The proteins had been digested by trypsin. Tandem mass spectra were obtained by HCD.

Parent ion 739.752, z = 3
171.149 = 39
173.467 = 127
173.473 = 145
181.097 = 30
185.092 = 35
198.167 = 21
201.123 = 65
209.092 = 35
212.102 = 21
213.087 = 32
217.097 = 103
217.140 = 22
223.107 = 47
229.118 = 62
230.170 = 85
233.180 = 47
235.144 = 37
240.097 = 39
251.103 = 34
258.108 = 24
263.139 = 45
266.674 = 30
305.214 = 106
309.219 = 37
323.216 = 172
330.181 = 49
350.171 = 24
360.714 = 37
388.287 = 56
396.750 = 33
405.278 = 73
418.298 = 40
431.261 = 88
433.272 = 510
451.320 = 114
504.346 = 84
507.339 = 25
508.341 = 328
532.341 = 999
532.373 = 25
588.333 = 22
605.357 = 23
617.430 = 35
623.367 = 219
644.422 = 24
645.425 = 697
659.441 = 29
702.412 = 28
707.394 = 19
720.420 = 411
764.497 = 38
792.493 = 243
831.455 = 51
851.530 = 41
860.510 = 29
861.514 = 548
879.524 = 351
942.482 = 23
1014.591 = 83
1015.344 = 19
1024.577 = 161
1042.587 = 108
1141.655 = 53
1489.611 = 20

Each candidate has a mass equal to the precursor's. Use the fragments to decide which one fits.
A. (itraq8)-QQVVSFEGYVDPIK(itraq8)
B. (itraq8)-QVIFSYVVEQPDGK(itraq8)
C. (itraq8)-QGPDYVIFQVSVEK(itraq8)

The answer is (itraq8)-QVIFSYVVEQPDGK(itraq8), option B. The counts of b and y ions that match are 2 for A, 13 for B and 2 for C.

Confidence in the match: 0.99
Assigned peaks:
  185.092 internal PD-CO
  201.123 internal VE-CO
  213.087 internal PD
  223.107 internal SY-CO
  229.118 internal VE
  235.144 internal YV-CO
  240.097 internal EQ-H2O
  251.103 internal SY
  258.108 internal EQ
  263.139 internal YV
  305.214 cleaved tag
  350.171 internal SYV
  360.714 y(4)++
  405.278 a(1)
  433.272 b(1)
  451.320 y(1)
  504.346 a(2)
  508.341 y(2)
  532.341 b(2)
  588.333 y(8)++
  605.357 y(3)-H2O
  617.430 a(3)
  623.367 y(3)
  645.425 b(3)
  702.412 y(4)-H2O
  720.420 y(4)
  764.497 a(4)
  792.493 b(4)
  831.455 y(5)-NH3
  851.530 a(5)
  861.514 b(5)-H2O
  879.524 b(5)
  1014.591 a(6)
  1024.577 b(6)-H2O
  1042.587 b(6)
  1141.655 b(7)